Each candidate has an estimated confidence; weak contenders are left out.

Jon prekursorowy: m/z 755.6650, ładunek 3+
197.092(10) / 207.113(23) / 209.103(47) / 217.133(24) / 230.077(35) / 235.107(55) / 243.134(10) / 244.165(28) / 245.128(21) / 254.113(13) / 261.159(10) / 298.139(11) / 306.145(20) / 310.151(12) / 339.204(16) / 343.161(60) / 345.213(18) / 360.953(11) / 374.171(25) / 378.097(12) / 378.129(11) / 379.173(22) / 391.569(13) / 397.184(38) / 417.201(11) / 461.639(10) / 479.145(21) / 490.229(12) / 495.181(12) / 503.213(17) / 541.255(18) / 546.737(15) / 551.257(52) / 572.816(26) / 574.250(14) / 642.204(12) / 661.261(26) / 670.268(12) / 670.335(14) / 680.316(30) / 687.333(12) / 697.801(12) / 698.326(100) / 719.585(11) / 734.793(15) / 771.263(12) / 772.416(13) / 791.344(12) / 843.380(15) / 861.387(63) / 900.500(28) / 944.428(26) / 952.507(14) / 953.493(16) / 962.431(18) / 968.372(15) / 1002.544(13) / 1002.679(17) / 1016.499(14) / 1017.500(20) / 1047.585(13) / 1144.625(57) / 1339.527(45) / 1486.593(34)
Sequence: HATSPGFYTM[Oxidation]DDFLNDLFSA, probability 90%
Mods: oxidation on M10; Chemical formula: C102H141N23O34S; Calculated monoisotopic mass: 2263.9732 Da; Error: -0.0 ppm; Share of listed intensity explained: 58%; Backbone bonds with an ion: 9 of 19; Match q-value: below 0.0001; From protein: 4-hydroxy-tetrahydrodipicolinate reductase (dapB, Q8KBD8); Species: Chlorobaculum tepidum; Neutral mass: 2263.973 Da; Stretches of unproven order: H1-A2, P5-G6, M10-D12, L14-A20
Fragment annotation: 209.103 b2; 310.151 b3; 397.184 b4; 551.257 b6; 698.326 b7; 861.387 b8; 962.431 b9; 1339.527 b12; 670.268 b12++; 1486.593 b13; 306.145 y3-H2O; 379.173 b4-H2O; 680.316 b7-H2O; 843.380 b8-H2O; 944.428 b9-H2O; 661.261 b12-H2O++; 734.793 b13-H2O++; 791.344 b14-H2O++; 670.335 a7; 207.113 internal FS-CO; 230.077 internal ND; 235.107 internal FS; 261.159 internal FL; 343.161 internal LND; 378.097 internal M[Oxidation]DD; 378.129 internal DDF; 479.145 internal TM[Oxidation]DD; 490.229 internal DFLN

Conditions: Taxon: Chlorobaculum tepidum TLS. Sample details: material: whole cell lysate; time: 40 hours post incubation. The protease here was trypsin. Frag. method: HCD.